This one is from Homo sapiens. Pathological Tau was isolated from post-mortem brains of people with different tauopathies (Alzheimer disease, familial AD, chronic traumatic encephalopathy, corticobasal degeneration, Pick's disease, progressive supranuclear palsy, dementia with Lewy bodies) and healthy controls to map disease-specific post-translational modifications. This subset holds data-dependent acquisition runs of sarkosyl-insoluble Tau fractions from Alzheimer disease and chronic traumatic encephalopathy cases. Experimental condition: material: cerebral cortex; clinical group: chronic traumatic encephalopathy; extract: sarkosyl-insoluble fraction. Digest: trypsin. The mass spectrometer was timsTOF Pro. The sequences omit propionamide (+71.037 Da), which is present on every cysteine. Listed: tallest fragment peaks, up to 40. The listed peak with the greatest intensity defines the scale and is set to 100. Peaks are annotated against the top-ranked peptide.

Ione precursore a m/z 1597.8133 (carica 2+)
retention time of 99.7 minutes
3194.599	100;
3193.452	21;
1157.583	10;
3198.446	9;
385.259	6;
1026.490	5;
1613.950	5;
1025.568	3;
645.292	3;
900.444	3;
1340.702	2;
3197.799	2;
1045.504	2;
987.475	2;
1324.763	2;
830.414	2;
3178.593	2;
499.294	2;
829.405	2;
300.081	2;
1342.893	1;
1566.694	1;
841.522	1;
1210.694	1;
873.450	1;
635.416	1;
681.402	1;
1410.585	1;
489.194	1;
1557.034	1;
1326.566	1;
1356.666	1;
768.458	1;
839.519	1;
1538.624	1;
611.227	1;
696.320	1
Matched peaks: 385.26 [y3] | 499.29 [y4] | 839.52 [y7] | 1025.57 [y9] | 645.29 [b5] | 829.41 [b7] | 900.44 [b8] | 987.48 [b9] | 1157.58 [b11] | 1026.49 [b10-H2O] | 3194.60 [precursor]
Best hit: ITWDELAASGLPSCDAAVNLAGENILNPLR (very likely)
PTMs: only the fixed ones
Chemical formula: C139H224N38O46S
Calculated monoisotopic mass: 3193.6078 Da
Precursor mass error: +1.3 ppm
Explained intensity: 67%
Cleavages seen: 9 of 29
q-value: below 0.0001
Precursor neutral mass: 3193.612 Da
Order taken from the database: I1-E5, L6-A7, G10-L11, P12-A21, G22-E23, N24-L26, P28-R30